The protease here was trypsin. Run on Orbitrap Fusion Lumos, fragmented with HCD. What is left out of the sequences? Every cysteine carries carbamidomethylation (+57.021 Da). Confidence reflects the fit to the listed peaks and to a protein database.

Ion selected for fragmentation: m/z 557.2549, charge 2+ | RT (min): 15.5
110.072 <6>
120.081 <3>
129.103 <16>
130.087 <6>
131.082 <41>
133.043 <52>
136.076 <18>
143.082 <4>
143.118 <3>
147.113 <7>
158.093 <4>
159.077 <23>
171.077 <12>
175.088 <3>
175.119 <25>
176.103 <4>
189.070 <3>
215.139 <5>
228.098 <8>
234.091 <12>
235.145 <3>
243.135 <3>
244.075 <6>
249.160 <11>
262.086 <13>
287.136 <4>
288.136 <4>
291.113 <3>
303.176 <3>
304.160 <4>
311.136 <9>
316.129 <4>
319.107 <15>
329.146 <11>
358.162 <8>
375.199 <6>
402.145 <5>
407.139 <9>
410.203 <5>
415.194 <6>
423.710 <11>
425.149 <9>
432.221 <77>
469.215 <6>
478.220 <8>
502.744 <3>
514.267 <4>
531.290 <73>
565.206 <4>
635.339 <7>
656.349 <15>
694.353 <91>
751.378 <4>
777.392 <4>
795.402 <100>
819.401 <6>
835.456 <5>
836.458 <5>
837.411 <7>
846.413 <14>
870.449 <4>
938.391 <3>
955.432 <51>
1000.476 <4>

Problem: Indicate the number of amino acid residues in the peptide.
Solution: Length: 10 residues.

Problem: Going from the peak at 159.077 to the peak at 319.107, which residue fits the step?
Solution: The residue matching the gap of 160.030 is cysteine (C) with carbamidomethylation, residue mass 160.031.

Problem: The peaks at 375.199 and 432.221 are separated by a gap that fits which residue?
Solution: The residue mass of glycine (G) is 57.021, which matches the gap of 57.022.

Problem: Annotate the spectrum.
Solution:
- 131.082: a(2)
- 133.043: immonium C(cam)
- 136.076: immonium Y
- 158.093: y(1)-NH3
- 159.077: b(2)
- 175.119: y(1)
- 234.091: int(CT-CO)
- 244.075: int(CT-H2O)
- 262.086: int(CT)
- 287.136: y(2)-NH3
- 291.113: a(3)
- 304.160: y(2)
- 319.107: b(3)
- 375.199: y(3)
- 402.145: b(4)-H2O
- 407.139: int(CTY-H2O)
- 415.194: y(4)-NH3
- 425.149: int(CTY)
- 432.221: y(4)
- 469.215: y(8)-H2O++
- 478.220: y(8)++
- 514.267: y(5)-NH3
- 531.290: y(5)
- 565.206: b(5)-H2O
- 694.353: y(6)
- 777.392: y(7)-H2O
- 795.402: y(7)
- 955.432: y(8)

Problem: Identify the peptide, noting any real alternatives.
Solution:
#1 SACTYVGAER (prob. 0.99)

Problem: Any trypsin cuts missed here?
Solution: The peptide contains none.

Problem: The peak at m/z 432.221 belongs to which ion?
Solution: The ion y(4) accounts for m/z 432.221: the last 4 residues (GAER), charge 1+.

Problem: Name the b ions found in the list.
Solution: b2 and b3.

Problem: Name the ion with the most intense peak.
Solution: The peak at m/z 795.402 is y(7): the last 7 residues (TYVGAER), charge 1+.